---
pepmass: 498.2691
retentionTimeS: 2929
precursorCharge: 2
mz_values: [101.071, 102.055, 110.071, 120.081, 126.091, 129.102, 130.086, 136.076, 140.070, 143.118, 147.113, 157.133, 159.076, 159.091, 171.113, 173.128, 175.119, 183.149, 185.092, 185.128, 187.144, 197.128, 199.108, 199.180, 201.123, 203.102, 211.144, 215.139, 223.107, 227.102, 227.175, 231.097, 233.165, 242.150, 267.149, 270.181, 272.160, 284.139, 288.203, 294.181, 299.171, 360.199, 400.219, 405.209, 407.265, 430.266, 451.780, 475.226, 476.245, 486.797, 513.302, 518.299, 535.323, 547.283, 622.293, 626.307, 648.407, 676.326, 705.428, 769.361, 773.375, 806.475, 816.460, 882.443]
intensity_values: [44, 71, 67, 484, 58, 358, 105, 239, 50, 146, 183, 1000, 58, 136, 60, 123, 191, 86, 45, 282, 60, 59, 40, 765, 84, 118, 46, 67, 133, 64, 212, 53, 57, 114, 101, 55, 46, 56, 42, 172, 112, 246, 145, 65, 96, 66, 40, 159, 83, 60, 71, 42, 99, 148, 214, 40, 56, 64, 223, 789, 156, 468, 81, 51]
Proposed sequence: LIFFDQGR 98%
Mods: none
Formula: C47H70N12O12
Error: +0.0 ppm
Intensity explained: 33%
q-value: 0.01
Precursor neutral mass: 994.524 Da
Fragment matches: 101.071 (immonium Q) | 120.081 (immonium F) | 175.119 (y1) | 199.180 (a2) | 227.175 (b2) | 360.199 (y3) | 475.226 (y4) | 622.293 (y5) | 769.361 (y6) | 882.443 (y7)

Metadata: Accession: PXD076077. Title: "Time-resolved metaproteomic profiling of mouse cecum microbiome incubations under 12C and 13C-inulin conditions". The digestion used trypsin. Fragmentation was carried out by HCD, with Orbitrap Fusion as the instrument.